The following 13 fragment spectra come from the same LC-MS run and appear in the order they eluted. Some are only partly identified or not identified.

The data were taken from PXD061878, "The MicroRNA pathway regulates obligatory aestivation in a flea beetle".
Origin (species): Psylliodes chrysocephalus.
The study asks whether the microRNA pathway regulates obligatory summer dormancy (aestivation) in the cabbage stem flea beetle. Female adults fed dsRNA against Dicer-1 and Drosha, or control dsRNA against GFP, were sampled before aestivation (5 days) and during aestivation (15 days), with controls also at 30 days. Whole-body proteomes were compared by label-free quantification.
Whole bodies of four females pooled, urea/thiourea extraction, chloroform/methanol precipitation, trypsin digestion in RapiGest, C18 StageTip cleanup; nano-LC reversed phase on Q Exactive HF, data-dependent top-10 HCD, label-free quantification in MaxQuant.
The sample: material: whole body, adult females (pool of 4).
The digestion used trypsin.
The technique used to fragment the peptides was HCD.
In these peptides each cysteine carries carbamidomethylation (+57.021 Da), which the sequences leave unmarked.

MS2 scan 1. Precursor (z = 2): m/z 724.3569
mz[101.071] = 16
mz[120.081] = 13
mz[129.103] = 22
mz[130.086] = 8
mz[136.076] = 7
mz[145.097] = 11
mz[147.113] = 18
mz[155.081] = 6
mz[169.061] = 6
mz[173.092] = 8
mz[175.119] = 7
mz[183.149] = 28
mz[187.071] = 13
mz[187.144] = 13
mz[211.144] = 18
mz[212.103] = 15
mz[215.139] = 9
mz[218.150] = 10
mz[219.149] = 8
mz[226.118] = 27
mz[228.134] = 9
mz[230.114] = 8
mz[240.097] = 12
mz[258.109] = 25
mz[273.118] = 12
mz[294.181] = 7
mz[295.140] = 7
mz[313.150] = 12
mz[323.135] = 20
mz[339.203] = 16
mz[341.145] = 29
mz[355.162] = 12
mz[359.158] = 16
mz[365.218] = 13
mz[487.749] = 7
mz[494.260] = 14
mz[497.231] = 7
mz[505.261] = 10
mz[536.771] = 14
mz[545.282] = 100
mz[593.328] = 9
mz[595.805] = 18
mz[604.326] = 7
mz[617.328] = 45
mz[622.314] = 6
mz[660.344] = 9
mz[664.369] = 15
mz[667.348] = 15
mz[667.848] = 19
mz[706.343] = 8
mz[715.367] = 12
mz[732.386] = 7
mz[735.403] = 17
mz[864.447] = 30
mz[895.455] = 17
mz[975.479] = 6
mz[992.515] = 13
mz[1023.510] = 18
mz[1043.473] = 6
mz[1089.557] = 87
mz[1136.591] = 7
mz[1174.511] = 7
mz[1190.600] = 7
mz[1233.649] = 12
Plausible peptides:
#1 EGATPQEAAVEFAK	75%
#2 something unlisted	25%
Ions assigned: Imm-Q = 101.071; Imm-F = 120.081; y1-18 = 129.103; y1-17 = 130.086; int AT-28 = 145.097; y1 = 147.113; int AT-18 = 155.081; b2-18 = 169.061; int AT = 173.092; b2 = 187.071; y2 = 218.150; int PQ = 226.118; a3 = 230.114; b3-18 = 240.097; b3 = 258.109; b4-18 = 341.145; int PQE = 355.162; b4 = 359.158; y3 = 365.218; y9-18^2 = 487.749; y4 = 494.260; y10-17^2 = 536.771; y10^2 = 545.282; y5 = 593.328; y11^2 = 595.805; y12-18^2 = 622.314; y6 = 664.369; y7 = 735.403; y8 = 864.447; y9-17 = 975.479; y10 = 1089.557; y11 = 1190.600

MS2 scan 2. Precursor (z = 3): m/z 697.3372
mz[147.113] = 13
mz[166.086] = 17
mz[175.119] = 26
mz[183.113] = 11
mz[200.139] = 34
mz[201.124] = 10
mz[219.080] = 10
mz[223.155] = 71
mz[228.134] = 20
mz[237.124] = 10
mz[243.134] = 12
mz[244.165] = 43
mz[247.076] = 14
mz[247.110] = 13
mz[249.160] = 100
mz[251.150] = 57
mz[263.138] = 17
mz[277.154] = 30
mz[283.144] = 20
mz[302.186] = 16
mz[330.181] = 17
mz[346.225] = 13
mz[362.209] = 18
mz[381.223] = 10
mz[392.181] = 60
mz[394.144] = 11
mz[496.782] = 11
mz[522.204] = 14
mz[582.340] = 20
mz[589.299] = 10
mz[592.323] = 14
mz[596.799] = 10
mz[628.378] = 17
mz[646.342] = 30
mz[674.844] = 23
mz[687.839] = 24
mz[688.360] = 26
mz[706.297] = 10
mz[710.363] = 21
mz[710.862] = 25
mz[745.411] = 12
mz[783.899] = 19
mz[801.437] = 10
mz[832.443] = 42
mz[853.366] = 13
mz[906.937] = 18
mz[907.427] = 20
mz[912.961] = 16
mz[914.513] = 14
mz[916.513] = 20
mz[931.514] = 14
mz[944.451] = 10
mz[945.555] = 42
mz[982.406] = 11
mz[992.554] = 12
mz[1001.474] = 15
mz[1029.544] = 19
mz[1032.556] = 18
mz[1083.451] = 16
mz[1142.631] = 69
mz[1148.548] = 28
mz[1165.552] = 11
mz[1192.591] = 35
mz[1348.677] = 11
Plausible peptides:
#1 YLDMFAGVCTVSVGHAHPK via the M+1 peak	99%
Ions assigned: y1 = 147.113; int AGV = 228.134; y2 = 244.165; a2 = 249.160; b2 = 277.154; y3 = 381.223; b3 = 392.181; int DMF = 394.144; y11^2 = 596.799; y6 = 646.342; y13^2 = 674.844; y14^2 = 710.363; y14^2 iso1 = 710.862; y7 = 745.411; y15^2 = 783.899; y8 = 832.443; y17^2 = 906.937; y9 = 931.514; y10 = 1032.556; y11 = 1192.591; y13 = 1348.677

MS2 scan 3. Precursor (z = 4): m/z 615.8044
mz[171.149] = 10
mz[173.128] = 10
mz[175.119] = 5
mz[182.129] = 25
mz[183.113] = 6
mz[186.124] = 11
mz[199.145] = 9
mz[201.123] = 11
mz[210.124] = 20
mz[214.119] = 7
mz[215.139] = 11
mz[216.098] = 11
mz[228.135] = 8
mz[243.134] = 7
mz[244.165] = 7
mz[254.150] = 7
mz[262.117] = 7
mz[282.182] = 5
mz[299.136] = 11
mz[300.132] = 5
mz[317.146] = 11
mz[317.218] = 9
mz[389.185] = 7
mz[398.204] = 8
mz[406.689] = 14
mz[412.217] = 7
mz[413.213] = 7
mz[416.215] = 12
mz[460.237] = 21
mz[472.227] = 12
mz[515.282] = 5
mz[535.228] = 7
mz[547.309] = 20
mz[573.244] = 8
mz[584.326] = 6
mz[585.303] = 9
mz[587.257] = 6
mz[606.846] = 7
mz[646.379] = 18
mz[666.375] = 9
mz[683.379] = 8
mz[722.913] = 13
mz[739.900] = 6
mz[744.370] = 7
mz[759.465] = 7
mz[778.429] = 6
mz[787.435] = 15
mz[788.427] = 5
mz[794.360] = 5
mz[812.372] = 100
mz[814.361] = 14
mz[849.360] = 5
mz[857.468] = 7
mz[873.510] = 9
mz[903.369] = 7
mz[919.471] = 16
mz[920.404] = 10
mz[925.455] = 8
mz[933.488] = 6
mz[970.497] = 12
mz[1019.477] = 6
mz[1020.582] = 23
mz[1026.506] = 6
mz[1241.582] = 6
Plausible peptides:
#1 INNACFEAVVVTNTIPQDGHMK via the M+2 peak	99%
Ions assigned: b2-18 = 210.124; b2 = 228.135; int TNT-18 = 299.136; int NNA = 300.132; int TNT = 317.146; y7^2 = 406.689; b4 = 413.213; int VTNT = 416.215; y4 = 472.227; int PQDGH = 535.228; b5 = 573.244; y5 = 587.257; y20^3 = 744.370; y7-18 = 794.360; y7 = 812.372; b7 = 849.360; b8-17 = 903.369; b8 = 920.404; y8 = 925.455; b9 = 1019.477; y9 = 1026.506; y11 = 1241.582

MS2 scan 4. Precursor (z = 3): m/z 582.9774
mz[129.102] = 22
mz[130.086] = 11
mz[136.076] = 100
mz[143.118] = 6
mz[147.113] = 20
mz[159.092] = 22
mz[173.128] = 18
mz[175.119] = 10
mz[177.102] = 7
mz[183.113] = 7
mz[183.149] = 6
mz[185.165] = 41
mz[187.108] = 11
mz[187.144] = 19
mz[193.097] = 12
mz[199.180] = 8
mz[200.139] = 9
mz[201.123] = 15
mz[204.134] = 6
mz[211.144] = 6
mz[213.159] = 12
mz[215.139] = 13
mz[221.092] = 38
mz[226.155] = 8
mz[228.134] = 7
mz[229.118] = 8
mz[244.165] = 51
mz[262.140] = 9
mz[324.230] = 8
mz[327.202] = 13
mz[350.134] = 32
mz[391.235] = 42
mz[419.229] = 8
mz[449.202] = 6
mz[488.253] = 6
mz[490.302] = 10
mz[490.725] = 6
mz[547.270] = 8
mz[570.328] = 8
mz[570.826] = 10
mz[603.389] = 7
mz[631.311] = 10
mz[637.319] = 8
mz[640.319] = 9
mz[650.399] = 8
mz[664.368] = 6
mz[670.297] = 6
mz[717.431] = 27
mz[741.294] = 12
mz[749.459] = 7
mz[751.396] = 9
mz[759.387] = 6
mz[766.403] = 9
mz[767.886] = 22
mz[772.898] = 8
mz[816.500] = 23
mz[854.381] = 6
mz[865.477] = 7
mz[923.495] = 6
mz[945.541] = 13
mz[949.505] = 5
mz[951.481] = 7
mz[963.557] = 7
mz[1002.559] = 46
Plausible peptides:
#1 VIGFNDVHVFTVSQGK	90%
Ions assigned: y1-18 = 129.102; y1-17 = 130.086; y1 = 147.113; a2 = 185.165; y2-17 = 187.108; y2 = 204.134; b2 = 213.159; y4 = 419.229; y7 = 766.403; y14^2 = 767.886; y8 = 865.477

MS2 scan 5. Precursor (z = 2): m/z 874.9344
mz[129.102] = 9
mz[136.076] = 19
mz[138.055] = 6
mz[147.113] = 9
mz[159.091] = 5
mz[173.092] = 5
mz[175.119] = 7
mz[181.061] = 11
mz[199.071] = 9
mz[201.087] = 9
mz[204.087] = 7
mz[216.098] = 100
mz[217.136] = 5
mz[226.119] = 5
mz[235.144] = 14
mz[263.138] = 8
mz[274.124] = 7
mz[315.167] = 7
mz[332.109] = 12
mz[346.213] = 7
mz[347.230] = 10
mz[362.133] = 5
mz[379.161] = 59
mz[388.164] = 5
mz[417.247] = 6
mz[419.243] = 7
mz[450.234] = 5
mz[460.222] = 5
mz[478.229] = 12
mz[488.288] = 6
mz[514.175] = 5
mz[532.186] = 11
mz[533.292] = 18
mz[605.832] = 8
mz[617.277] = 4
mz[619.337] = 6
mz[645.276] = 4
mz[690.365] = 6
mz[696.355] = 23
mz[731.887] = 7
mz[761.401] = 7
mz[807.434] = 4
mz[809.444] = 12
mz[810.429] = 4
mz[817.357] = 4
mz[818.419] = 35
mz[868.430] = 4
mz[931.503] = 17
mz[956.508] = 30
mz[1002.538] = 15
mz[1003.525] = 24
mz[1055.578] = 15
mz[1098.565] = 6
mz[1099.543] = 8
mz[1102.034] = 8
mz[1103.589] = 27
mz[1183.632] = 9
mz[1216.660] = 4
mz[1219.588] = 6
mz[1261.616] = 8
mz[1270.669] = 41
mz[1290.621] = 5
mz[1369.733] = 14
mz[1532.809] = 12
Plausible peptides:
#1 AESEDITALGAAMAAGAAK via the M+1 peak	99%
Ions assigned: y1-18 = 129.102; y1 = 147.113; a2 = 173.092; b2 = 201.087; int AAM = 274.124; int SED = 332.109; y4 = 346.213; y5 = 417.247; y6 = 488.288; b5-18 = 514.175; b5 = 532.186; a6 = 617.277; b6 = 645.276; y8 = 690.365; y9 = 761.401; b8 = 817.357; y10 = 818.419; y11 = 931.503; y12 = 1002.538; y13 = 1103.589; y14 = 1216.660

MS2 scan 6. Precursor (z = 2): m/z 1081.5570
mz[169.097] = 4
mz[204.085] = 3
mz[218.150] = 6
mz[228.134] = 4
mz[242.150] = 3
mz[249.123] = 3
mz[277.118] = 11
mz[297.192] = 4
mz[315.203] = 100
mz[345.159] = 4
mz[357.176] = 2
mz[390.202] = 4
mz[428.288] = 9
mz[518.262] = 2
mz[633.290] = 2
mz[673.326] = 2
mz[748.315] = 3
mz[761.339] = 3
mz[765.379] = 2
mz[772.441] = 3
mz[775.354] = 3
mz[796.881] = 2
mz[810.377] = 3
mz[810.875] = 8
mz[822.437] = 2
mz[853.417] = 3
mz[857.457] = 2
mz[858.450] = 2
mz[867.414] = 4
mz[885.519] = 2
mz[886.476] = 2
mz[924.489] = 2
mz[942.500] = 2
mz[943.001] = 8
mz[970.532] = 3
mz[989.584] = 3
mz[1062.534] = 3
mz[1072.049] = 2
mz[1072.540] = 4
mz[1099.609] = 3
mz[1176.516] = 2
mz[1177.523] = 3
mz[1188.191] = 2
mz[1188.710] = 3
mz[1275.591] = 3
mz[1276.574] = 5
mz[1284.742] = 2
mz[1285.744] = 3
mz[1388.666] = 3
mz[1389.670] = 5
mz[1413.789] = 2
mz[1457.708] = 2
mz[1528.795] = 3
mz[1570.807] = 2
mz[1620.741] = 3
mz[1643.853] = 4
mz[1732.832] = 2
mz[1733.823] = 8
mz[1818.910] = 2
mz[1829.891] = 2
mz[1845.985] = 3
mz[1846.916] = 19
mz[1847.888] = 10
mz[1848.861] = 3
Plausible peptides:
#1 FELQDDQ(+0.98)GKDVICALIPAK via the M+1 peak	80%
#2 FELQDDQGKDVICALIPAK via the M+2 peak	10%
Either deamidation, or the instrument picked a heavier isotope.
Ions assigned under the best match: int PA = 169.097; y2 = 218.150; int LQ = 242.150; a2 = 249.123; b2 = 277.118; y3-18 = 297.192; y3 = 315.203; int ICA = 345.159; int LQD = 357.176; b3 = 390.202; y4 = 428.288; b4 = 518.262; b5 = 633.290; b6 = 748.315; y7 = 772.441; b13^2 = 775.354; b14^2 = 810.875; b15^2 = 867.414; y8 = 885.519; y17^2 = 943.001; p-18^2 = 1072.049; p-17^2 = 1072.540; y10 = 1099.609; b10 = 1177.523; b11 = 1276.574; y12 = 1284.742; y12 iso1 = 1285.744; b12 = 1389.670; y13 = 1413.789; y14 = 1528.795; b14 = 1620.741; y15 = 1643.853; b15 = 1733.823; a16 = 1818.910; b16-17 = 1829.891; b16 = 1846.916

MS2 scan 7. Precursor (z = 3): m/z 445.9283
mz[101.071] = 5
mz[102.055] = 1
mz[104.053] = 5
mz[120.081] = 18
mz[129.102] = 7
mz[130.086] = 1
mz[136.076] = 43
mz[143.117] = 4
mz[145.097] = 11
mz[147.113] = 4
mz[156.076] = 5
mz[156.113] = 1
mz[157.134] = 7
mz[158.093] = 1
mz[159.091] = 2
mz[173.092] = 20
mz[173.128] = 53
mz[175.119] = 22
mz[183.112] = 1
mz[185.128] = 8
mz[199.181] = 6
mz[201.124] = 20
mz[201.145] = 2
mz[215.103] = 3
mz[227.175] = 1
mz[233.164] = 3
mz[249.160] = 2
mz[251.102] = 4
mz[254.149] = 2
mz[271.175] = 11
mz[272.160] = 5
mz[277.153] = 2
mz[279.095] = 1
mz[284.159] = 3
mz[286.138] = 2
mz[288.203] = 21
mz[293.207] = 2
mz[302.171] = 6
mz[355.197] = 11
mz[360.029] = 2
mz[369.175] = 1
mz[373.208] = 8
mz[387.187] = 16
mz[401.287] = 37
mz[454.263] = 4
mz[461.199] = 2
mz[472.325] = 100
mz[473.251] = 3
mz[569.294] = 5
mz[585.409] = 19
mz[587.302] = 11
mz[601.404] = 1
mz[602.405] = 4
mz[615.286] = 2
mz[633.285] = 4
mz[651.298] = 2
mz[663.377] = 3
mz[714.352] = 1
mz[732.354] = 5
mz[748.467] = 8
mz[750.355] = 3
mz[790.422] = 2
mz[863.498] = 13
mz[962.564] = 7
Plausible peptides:
#1 TVTAVDYLAIIR via the M+1 peak	99%
Ions assigned: Imm-Y = 136.076; int TA-28 = 145.097; int LA-28 = 157.134; y1-17 = 158.093; int TA = 173.092; a2 = 173.128; y1 = 175.119; b2-18 = 183.112; int LA = 185.128; int II-28 = 199.181; b2 = 201.124; y3^2 = 201.145; int VD = 215.103; int II = 227.175; int YL-28 = 249.160; int DY-28 = 251.102; int VTA-18 = 254.149; y2-17 = 271.175; int VTA = 272.160; int YL = 277.153; int DY = 279.095; b3-18 = 284.159; int AVD = 286.138; y2 = 288.203; y5^2 = 293.207; b3 = 302.171; b4-18 = 355.197; b4 = 373.208; int TAVD = 387.187; y3 = 401.287; b5-18 = 454.263; y4 = 472.325; b6-18 = 569.294; y5 = 585.409; b6 = 587.302; b7-18 = 732.354; y6 = 748.467; y7 = 863.498; y8 = 962.564

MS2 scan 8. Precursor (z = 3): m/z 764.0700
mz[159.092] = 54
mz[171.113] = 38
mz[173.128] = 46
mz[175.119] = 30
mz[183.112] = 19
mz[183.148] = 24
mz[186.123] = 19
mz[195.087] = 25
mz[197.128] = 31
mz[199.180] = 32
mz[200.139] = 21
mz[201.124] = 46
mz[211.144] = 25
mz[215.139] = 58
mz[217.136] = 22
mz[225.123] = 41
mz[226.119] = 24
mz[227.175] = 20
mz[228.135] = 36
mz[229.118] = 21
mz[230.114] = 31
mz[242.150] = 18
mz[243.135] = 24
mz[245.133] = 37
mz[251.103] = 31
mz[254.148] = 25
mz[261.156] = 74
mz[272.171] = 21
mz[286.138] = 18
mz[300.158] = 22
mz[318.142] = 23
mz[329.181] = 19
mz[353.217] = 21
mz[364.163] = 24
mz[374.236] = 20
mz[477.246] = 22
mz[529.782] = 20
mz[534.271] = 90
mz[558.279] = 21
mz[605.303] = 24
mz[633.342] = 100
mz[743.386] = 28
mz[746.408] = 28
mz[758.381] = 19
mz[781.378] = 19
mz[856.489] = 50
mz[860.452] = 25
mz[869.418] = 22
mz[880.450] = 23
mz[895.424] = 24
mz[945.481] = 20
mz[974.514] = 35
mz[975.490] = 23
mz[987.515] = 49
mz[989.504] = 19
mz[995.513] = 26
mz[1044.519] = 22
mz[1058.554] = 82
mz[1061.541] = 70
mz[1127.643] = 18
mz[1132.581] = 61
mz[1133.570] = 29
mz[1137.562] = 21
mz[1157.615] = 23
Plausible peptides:
#1 LKLDDSALMAVASNNIVCINK via the M+1 peak	98%
Ions assigned: int AVA = 242.150; y2 = 261.156; int AVAS = 329.181; y3 = 374.236; b10^2 = 529.782; y4 = 534.271; y10-17^2 = 558.279; y5 = 633.342; b7 = 743.386; b8 = 856.489; y7 = 860.452; y8 = 974.514; b9 = 987.515; y9-17 = 1044.519; b10 = 1058.554; y9 = 1061.541; y10 = 1132.581; b11 = 1157.615

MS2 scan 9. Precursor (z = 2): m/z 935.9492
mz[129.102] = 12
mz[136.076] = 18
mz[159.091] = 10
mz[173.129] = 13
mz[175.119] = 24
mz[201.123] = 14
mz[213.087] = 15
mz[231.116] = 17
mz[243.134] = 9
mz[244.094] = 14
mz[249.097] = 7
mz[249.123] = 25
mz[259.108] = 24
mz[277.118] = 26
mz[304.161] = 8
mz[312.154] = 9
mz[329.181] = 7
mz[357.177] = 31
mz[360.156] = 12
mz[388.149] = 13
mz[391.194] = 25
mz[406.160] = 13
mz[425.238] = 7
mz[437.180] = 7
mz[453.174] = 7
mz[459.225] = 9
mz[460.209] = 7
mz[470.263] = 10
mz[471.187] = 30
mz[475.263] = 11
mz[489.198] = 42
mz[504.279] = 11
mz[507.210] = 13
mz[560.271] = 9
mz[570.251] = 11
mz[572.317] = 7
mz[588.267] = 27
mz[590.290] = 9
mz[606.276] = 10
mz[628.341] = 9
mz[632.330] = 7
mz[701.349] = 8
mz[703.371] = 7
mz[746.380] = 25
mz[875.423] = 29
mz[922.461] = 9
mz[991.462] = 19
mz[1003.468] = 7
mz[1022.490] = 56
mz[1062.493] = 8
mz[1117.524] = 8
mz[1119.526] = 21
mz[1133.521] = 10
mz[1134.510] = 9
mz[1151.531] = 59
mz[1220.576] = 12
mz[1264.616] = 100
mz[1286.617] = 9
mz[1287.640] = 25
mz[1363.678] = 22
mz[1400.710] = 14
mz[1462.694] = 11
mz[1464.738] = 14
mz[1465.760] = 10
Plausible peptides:
#1 EFETVLEFENQLSER via the M+1 peak	99%
Ions assigned: int TV-28 = 173.129; y1 = 175.119; int TV = 201.123; int LE = 243.134; int EN = 244.094; a2 = 249.123; b2-18 = 259.108; b2 = 277.118; y2 = 304.161; int QLS = 329.181; b3-18 = 388.149; y3 = 391.194; b3 = 406.160; b4-18 = 489.198; y4 = 504.279; b4 = 507.210; b5-18 = 588.267; b5 = 606.276; y5 = 632.330; b6-18 = 701.349; y6 = 746.380; y7 = 875.423; y8 = 1022.490; y9-18 = 1133.521; y9-17 = 1134.510; y9 = 1151.531; y10 = 1264.616; y11 = 1363.678; y12 = 1464.738

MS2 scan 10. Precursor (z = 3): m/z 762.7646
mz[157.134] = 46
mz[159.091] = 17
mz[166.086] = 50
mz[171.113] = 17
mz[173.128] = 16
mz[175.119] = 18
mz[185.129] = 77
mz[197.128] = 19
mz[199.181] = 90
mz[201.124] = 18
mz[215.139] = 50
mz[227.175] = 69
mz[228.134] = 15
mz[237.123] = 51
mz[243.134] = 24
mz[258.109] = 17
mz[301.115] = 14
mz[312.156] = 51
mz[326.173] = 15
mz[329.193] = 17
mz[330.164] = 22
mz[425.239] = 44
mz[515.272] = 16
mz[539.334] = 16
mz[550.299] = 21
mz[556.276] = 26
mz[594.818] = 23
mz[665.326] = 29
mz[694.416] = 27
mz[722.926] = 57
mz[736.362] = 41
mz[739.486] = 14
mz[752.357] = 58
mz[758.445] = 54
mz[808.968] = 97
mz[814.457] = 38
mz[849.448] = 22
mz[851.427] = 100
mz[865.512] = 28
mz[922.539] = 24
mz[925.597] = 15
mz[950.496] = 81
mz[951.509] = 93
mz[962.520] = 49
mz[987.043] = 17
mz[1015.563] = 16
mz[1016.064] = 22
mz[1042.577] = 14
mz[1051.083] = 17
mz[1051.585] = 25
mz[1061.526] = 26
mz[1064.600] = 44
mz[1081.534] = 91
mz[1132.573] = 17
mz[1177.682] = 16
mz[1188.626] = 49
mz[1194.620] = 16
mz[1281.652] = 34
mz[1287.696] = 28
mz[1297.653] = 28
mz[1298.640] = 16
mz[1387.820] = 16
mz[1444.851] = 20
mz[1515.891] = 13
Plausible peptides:
#1 LAAGENLTAGPLLLHSLVWGPR via the M+1 peak	99%
Ions assigned: a2 = 157.134; Imm-W = 159.091; y1 = 175.119; b2 = 185.129; int AGE = 258.109; int GEN = 301.115; y3 = 329.193; y4 = 515.272; b6 = 556.276; y12^2 = 694.416; y13^2 = 722.926; y14^2 = 758.445; y15^2 = 808.968; y7 = 814.457; y16^2 = 865.512; y17^2 = 922.539; y8 = 951.509; y18^2 = 987.043; y19^2 = 1015.563; y19^2 iso1 = 1016.064; y20-17^2 = 1042.577; y20^2 = 1051.083; y20^2 iso1 = 1051.585; y9 = 1064.600; y10 = 1177.682; y12 = 1387.820; y13 = 1444.851; y14 = 1515.891

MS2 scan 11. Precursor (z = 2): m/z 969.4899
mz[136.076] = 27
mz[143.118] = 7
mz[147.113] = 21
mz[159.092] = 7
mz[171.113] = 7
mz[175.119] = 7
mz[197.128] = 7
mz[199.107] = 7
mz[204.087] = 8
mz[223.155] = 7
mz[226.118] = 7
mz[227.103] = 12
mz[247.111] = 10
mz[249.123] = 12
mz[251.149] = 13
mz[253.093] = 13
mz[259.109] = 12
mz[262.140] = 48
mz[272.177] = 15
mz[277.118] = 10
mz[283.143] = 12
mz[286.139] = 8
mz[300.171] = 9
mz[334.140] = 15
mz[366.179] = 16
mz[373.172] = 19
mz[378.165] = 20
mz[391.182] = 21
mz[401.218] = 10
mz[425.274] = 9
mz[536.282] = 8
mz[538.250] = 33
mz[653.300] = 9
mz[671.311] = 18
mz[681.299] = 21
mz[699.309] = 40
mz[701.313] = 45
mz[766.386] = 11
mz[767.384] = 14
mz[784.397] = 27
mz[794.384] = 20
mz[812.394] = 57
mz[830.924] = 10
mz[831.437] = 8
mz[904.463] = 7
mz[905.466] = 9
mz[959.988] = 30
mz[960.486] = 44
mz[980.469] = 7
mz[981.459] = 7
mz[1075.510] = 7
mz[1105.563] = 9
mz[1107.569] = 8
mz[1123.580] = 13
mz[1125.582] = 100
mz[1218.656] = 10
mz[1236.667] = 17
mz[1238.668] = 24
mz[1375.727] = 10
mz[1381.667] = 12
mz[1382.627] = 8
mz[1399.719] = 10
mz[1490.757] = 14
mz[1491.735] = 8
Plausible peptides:
#1 EFGIDHLPTLIYFEDK via the M+1 peak	99%
Ions assigned: Imm-Y = 136.076; int GI-28 = 143.118; y1 = 147.113; int GI = 171.113; int PT = 199.107; int HL-28 = 223.155; a2 = 249.123; int HL = 251.149; int DH = 253.093; b2-18 = 259.109; y2 = 262.140; b2 = 277.118; int GID = 286.139; b3 = 334.140; int IDH = 366.179; y3-18 = 373.172; y3 = 391.182; int LPTL = 425.274; y4 = 538.250; a6 = 671.311; b6-18 = 681.299; b6 = 699.309; y5 = 701.313; a7 = 784.397; b7-18 = 794.384; b7 = 812.394; y15^2 = 904.463; p-18^2 = 959.988; p-18^2 iso1 = 960.486; b10-18 = 1105.563; y9-18 = 1107.569; b10 = 1123.580; y9 = 1125.582; b11-18 = 1218.656; b11 = 1236.667; y10 = 1238.668; y11 = 1375.727; b12 = 1399.719; y12 = 1490.757

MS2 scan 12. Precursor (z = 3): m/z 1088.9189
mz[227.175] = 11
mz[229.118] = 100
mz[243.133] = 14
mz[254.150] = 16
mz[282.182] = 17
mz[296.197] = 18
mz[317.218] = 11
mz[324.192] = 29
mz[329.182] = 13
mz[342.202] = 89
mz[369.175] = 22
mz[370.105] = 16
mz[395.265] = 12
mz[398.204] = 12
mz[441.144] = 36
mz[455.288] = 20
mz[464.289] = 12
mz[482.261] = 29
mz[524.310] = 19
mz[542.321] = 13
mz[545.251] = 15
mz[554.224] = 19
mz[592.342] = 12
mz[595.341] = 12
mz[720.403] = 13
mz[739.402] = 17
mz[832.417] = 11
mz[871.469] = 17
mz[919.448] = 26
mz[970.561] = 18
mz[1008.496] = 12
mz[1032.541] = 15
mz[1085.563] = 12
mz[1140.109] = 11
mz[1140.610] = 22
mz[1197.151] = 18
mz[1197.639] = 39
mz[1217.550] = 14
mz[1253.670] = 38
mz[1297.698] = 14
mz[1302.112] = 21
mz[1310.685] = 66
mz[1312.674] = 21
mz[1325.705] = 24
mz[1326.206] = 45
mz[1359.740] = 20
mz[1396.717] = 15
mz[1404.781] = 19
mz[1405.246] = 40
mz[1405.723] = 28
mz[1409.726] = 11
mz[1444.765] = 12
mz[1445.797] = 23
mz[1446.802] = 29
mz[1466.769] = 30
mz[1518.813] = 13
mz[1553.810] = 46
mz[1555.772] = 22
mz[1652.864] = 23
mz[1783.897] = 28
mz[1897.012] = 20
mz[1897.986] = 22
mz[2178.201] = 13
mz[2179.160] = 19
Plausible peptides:
#1 EVILSAGSIN(+0.98)TPAILMVSGVGPADHLQQFGIK via the M+1 peak	90%
Ions assigned: int IL = 227.175; b2 = 229.118; int VGP = 254.150; int PAI = 282.182; y3 = 317.218; b3-18 = 324.192; int LSAG = 329.182; b3 = 342.202; int PAIL = 395.265; b4 = 455.288; y4 = 464.289; b5-18 = 524.310; b5 = 542.321; y5 = 592.342; b6-18 = 595.341; y6 = 720.403; b8-18 = 739.402; y8 = 970.561; y20-17^2 = 1032.541; y9 = 1085.563; y22^2 = 1140.109; y22^2 iso1 = 1140.610; y23^2 = 1197.639; y11 = 1253.670; y25^2 = 1297.698; y12 = 1310.685; y26^2 = 1326.206; y28-17^2 = 1396.717; y28^2 = 1405.246; y13 = 1409.726; y14 = 1466.769; y15 = 1553.810; y16 = 1652.864; y17 = 1783.897; y18 = 1897.012; y21 = 2178.201; b23 = 2179.160

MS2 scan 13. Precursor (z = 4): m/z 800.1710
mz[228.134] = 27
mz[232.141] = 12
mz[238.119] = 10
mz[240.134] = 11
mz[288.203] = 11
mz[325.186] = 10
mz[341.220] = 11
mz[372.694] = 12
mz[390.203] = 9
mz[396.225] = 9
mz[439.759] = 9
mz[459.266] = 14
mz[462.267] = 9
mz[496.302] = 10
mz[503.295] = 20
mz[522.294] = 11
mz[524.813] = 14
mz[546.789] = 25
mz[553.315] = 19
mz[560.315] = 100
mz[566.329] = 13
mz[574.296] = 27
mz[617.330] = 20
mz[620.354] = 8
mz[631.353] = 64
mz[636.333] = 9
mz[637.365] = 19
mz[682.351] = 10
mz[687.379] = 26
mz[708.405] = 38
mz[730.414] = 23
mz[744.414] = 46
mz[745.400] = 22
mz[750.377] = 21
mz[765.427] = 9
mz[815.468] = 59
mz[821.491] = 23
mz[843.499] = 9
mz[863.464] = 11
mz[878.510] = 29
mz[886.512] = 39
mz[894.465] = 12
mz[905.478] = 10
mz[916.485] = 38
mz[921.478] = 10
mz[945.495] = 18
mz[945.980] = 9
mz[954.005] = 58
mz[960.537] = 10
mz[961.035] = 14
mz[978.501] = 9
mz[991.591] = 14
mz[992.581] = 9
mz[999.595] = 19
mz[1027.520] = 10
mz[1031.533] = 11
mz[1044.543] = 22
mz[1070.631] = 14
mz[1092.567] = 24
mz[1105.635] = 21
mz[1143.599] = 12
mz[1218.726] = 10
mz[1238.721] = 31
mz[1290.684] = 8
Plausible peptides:
#1 INLFEILGDQFPPEVVNNLQTQIDQVGR via the M+1 peak	99%
Ions assigned: b2 = 228.134; y2 = 232.141; b3 = 341.220; int LFE = 390.203; y4 = 459.266; int PPEVV = 522.294; y5 = 574.296; b5 = 617.330; y11^2 = 636.333; y6 = 687.379; b6 = 730.414; b7 = 843.499; y16^2 = 905.478; y8 = 916.485; y17-17^2 = 945.495; y17^2 = 954.005; y9 = 1044.543; b10 = 1143.599; b11 = 1290.684